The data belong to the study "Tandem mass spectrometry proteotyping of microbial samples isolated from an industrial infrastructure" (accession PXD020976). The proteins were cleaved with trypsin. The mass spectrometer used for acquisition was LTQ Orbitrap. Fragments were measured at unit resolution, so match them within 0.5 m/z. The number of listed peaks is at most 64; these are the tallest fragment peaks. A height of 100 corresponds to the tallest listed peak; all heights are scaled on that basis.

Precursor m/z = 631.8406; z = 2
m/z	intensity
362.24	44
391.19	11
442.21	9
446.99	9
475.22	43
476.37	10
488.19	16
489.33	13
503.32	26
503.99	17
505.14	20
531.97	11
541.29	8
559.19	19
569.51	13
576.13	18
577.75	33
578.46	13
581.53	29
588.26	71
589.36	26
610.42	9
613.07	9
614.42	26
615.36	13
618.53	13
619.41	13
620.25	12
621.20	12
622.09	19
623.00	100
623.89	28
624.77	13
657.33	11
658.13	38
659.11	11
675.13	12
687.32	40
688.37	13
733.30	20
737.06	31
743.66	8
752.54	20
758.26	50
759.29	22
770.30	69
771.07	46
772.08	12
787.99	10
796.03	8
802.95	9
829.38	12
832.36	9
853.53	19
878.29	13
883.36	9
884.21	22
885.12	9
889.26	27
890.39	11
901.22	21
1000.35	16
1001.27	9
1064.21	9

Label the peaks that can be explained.
362.24,y3 +NTK
475.22,y4 +L
588.26,y5 +L
687.32,y6 +V
758.26,y7 +A
829.38,y8 +A
1000.35,y10 +GN
505.14,b5
576.13,b6 +A
675.13,b7 +V
770.30,b8-H2O
883.36,b9-H2O
623.00,prec-H2O(2+)
476.37,y4 isotope
589.36,y5 isotope
688.37,y6 isotope
759.29,y7 isotope
1001.27,y10 isotope

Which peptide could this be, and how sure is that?
FDGNAAVLLNTK (firm)

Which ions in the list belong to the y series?
y3, y4, y5, y6, y7, y8 and y10.